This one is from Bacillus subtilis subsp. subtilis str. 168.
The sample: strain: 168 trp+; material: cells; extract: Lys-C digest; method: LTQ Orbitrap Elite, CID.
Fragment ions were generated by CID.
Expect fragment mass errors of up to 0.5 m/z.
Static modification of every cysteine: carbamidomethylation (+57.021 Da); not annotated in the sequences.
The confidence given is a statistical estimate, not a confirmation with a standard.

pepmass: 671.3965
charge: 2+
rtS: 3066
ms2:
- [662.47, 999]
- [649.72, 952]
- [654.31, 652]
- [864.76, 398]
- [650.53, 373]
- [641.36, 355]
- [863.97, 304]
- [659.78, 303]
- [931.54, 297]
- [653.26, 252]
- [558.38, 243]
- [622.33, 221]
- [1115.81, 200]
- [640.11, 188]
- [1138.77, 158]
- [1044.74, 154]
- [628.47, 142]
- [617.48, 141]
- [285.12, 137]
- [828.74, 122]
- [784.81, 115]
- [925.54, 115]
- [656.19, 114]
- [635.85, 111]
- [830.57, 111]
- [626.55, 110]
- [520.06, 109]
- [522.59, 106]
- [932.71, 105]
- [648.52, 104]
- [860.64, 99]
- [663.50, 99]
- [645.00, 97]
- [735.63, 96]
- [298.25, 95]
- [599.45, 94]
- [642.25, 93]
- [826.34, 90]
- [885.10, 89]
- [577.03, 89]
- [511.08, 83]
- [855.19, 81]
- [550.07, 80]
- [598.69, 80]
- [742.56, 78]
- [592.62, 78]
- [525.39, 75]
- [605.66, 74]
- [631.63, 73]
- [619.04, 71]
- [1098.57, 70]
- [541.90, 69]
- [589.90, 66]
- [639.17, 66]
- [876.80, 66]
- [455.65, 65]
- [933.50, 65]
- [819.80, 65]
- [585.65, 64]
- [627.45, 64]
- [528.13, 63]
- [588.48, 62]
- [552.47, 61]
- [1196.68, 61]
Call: IIAITNQK[Carbamyl]GGVGK (0.75)
Neutral mass: 1340.778 Da
Fragment ions: 588.48 -> y6 | 830.57 -> y8 | 931.54 -> y9 | 1044.74 -> y10 | 1115.81 -> y11 | 558.38 -> y11++ | 298.25 -> b3 | 626.55 -> b6 | 925.54 -> b8 | 1138.77 -> b11 | 1098.57 -> y11-NH3 | 662.47 -> parent-H2O++ | 932.71 -> y9 iso1